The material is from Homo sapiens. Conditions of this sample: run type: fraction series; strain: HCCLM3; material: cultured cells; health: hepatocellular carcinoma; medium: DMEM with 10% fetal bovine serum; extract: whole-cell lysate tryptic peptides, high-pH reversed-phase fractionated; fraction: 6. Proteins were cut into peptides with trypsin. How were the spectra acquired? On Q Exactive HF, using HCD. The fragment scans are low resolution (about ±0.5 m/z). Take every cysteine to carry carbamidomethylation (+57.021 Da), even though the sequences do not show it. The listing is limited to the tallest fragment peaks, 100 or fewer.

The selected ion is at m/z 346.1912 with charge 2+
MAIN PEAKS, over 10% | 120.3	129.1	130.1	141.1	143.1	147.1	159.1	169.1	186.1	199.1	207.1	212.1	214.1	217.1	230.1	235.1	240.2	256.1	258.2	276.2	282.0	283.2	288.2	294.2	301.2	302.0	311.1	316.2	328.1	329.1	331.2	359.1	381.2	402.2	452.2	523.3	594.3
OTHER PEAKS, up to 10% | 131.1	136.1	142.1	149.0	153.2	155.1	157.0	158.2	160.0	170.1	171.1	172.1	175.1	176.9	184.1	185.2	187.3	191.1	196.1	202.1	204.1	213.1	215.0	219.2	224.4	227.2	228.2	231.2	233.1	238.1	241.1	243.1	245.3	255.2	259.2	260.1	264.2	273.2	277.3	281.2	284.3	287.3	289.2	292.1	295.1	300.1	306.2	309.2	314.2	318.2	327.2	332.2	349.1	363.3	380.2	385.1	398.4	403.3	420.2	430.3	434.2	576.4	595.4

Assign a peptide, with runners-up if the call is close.
* PAAASFK 0.99

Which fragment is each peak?
147.1 is y1, 294.2 is y2, 381.2 is y3, 452.2 is y4, 523.3 is y5, 594.3 is y6, 169.1 is b2, 240.2 is b3, 311.1 is b4, 129.1 is y1-H2O, 276.2 is y2-H2O, 434.2 is y4-H2O, 141.1 is a2, 212.1 is a3, 595.4 is y6 isotope

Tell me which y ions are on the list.
y1, y2, y3, y4, y5 and y6.

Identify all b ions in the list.
b2, b3 and b4.

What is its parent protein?
Bifunctional purine biosynthesis protein ATIC (ATIC, P31939), residues 260 to 266.

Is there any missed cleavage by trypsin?
No, none.